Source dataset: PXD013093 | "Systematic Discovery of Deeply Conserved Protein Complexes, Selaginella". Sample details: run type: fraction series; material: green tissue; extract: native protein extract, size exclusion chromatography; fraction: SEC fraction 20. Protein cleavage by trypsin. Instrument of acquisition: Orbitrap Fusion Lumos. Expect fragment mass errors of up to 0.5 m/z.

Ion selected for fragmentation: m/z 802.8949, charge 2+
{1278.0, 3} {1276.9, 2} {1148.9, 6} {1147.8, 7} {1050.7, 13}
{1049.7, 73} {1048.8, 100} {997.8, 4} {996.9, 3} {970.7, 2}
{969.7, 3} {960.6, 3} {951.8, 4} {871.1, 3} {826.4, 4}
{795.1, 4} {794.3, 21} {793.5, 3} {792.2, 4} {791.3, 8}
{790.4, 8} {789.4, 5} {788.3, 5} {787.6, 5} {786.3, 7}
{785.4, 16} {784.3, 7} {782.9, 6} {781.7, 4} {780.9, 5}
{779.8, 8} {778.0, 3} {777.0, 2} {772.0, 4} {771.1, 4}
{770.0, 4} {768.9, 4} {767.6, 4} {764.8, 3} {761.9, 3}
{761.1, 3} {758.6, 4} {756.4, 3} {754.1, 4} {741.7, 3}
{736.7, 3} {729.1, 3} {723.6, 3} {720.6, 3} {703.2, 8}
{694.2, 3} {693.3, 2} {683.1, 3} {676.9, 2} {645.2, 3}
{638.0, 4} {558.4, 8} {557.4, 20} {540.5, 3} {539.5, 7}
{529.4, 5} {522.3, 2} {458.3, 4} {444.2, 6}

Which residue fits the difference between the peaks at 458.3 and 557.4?
That is a gap of 99.1, so it matches valine (V) (residue mass 99.1).

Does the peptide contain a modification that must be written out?
None.

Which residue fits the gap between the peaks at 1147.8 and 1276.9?
The interval measures 129.1 and matches glutamate (E), residue mass 129.0.

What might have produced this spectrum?
ISQEVPGDGLGEEFK
P(correct): 99%
Alternative assignments: n/a

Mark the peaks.
b4 458.3, a5 529.4, b5-H2O 539.5, b5 557.4, b5 isotope 558.4, precursor-H2O(2+) 794.3, b10 996.9, y10 1048.8, y10 isotope 1049.7, y11 1147.8, y11 isotope 1148.9, y12 1276.9

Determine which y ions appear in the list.
y10, y11 and y12.

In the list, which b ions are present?
b4, b5 and b10.